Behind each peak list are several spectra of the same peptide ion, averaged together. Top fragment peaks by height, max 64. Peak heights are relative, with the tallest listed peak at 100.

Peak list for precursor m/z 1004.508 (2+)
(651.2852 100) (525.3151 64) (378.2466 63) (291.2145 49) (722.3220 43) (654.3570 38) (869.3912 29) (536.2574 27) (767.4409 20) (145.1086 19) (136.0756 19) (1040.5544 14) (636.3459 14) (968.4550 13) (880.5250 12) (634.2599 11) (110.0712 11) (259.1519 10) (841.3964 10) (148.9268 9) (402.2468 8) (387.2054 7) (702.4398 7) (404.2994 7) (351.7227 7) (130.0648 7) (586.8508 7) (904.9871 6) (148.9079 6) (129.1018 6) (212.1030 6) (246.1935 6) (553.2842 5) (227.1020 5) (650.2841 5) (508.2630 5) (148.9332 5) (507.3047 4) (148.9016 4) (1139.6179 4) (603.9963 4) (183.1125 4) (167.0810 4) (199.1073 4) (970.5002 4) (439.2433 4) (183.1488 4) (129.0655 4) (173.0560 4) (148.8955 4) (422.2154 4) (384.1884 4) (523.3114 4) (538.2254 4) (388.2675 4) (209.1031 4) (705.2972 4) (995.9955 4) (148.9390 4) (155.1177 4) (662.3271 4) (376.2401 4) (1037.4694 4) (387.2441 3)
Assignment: [+144.1021]-NYNDAFVC[+57.0215]LLEFSK[+144.1021]
Posterior probability: 99%
Other candidates: none found
Modified residues: an iTRAQ 4-plex tag on the N-terminus, carbamidomethylation on C8 and an iTRAQ 4-plex tag on K14; Molecular formula: C86[13C]6H138N20[15N]2O26S; Calculated monoisotopic mass: 2007.0015 Da; Bonds covered: 13 of 13
Peak assignments: 136.08 imm Y, 145.11 cleaved tag, 259.15 b1, 291.21 y1, 378.25 y2, 387.21 int. C[+57.0215]LL, 422.22 b2, 507.30 y3-H2O, 508.26 a3, 525.32 y3, 536.26 b3, 634.26 b4-NH3, 636.35 y4-H2O, 651.29 b4, 654.36 y4, 705.30 b5-NH3, 722.32 b5, 767.44 y5, 841.40 a6, 869.39 b6, 880.53 y6, 968.46 b7, 996.00 parent-NH3++, 1040.55 y7, 1139.62 y8

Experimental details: organism=Plasmodium falciparum. Note that fragmentation was by HCD.